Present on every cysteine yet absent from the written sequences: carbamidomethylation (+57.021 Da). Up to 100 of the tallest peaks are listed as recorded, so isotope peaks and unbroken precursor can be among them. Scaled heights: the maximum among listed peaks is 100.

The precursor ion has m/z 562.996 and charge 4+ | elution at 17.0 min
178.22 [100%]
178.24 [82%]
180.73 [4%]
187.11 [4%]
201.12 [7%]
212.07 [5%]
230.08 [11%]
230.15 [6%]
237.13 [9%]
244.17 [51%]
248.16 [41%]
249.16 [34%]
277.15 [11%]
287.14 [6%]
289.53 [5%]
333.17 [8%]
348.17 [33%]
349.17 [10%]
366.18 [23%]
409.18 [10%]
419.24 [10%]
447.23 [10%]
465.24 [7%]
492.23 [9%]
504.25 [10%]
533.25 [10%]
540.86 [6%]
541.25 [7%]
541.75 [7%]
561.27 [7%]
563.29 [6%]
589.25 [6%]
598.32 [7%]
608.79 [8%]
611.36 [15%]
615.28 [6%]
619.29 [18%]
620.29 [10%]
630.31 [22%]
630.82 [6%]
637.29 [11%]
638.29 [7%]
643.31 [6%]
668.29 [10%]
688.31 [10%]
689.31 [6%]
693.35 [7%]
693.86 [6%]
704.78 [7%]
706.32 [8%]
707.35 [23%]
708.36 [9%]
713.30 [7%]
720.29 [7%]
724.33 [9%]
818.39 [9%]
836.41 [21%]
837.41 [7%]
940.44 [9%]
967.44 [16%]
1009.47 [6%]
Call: EVHVGDSTNDNNMESKEDTK
Assignment confidence: very high
Mods: none
Elemental formula: C88H141N27O40S
Calculated mass: 2247.9550 Da
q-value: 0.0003
Identified fragments:
a2	201.12
y2-18	230.15
y2	248.16
b3-18	348.17
b3-18 iso1	349.17
b3	366.18
internal-HVGD	409.18
b4-18	447.23
b4	465.24
y4	492.23
b5-18	504.25
y9^2	541.25
y9^2 iso1	541.75
y10-18^2	589.25
b6-18	619.29
b6-18 iso1	620.29
b6	637.29
b7-18	706.32
y6	707.35
y6 iso1	708.36
b7	724.33
y7-18	818.39
y7	836.41
y7 iso1	837.41
y8	967.44

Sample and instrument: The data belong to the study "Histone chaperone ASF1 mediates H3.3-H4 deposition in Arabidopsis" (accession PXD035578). In terms of species, the sample is from Arabidopsis thaliana. The study asks whether the Arabidopsis histone chaperone ASF1 works with the HIRA (H3.3) or CAF-1 (H3.1) deposition pathway. Immunoprecipitation-mass spectrometry of tagged ASF1A and ASF1B from inflorescences identified interacting proteins, alongside genetic, chromatin and transcriptomic analyses of asf1 mutants. The sample: strain: Col-0; method: IP-MS, 140 min gradient, Orbitrap. Digest: trypsin. Precursor fragmentation: HCD.